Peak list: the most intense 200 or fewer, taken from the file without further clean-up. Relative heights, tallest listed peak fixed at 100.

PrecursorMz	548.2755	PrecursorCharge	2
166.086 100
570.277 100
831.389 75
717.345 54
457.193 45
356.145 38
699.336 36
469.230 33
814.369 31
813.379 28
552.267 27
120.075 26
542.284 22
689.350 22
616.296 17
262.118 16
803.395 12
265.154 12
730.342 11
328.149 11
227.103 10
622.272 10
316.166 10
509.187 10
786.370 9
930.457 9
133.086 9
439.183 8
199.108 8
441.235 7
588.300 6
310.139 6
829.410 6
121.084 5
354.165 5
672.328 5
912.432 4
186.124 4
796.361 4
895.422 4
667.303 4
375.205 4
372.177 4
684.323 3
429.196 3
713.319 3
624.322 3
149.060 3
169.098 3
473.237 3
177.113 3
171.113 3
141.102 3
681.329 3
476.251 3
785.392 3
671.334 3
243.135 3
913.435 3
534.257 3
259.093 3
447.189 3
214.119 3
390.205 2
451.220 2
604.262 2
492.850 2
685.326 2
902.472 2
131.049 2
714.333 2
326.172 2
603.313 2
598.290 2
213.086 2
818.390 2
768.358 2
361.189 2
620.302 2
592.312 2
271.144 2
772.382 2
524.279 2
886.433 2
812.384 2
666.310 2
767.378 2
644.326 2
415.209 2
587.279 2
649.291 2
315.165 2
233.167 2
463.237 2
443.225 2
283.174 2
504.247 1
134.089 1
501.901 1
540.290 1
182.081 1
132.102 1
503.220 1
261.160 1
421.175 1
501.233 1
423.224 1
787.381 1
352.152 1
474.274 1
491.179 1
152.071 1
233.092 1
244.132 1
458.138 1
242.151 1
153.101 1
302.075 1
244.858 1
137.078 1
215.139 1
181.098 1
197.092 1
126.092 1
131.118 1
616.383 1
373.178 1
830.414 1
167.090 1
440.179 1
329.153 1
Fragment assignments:
166.086	y(1)
265.154	y(2)
199.108	b(2)
328.149	b(3)
457.193	b(4)
570.277	b(5)
717.345	b(6)
831.389	b(7)
930.457	b(8)
361.189	y(3)-H2O
181.098	b(2)-H2O
310.139	b(3)-H2O
439.183	b(4)-H2O
552.267	b(5)-H2O
699.336	b(6)-H2O
813.379	b(7)-H2O
171.113	a(2)
429.196	a(4)
542.284	a(5)
689.350	a(6)
803.395	a(7)
186.124	internal NV-CO
214.119	internal NV
215.139	internal EL-CO
227.103	internal PE
233.167	internal LF-CO
243.135	internal EL
259.093	internal EE
261.160	internal LF
262.118	internal FN
354.165	internal EEL-H2O
356.145	internal PEE
372.177	internal EEL
375.205	internal LFN
390.205	internal ELF
469.230	internal PEEL
474.274	internal LFNV
504.247	internal ELFN
616.296	internal PEELF
730.342	internal PEELFN
167.090	y(1) iso1
329.153	b(3) iso1
373.178	internal EEL iso1
Call: TPEELFNVF
Est. probability: 99%
Alternative assignments: none close
PTMs: none
Formula: C52H74N10O16
Error: +7.3 ppm
Bonds covered: 7 of 8
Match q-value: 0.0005
Source protein: DnaJ homolog subfamily C member 18 (DNAJC18, Q9H819)
Protein positions: 171-179
Stretches of unproven order: T1-P2

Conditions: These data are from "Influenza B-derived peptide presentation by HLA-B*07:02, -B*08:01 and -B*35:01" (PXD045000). This one is from Homo sapiens. Sample details: strain: C1R.B*35:01; material: B-lymphoblastoid cells; genotype: transfected with HLA-B*35:01; treatment: uninfected; extract: HLA class I peptides immunopurified with W6/32 antibody; fraction: pool 2. Proteolytic digestion was not part of the sample preparation. Measured on Q Exactive.